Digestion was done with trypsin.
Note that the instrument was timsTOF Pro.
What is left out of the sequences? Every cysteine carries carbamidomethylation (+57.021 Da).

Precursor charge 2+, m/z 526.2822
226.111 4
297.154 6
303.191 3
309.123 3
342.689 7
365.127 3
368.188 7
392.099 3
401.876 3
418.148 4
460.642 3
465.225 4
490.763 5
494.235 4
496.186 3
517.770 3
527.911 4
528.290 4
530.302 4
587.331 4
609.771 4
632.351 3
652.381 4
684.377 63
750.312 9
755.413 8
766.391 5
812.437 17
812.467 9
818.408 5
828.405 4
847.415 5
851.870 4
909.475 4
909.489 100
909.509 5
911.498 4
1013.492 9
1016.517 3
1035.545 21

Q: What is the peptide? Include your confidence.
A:
1) AAPGAPGNLAGR [99%]

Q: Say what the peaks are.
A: {"b4": 297.154, "y7^2+": 342.689, "b5": 368.188, "y11^2+": 490.763, "internal PGAPGN": 494.235, "precursor-NH3^2+": 517.770, "y5": 530.302, "y6": 587.331, "y7": 684.377, "y8": 755.413, "y9": 812.437, "y10": 909.489}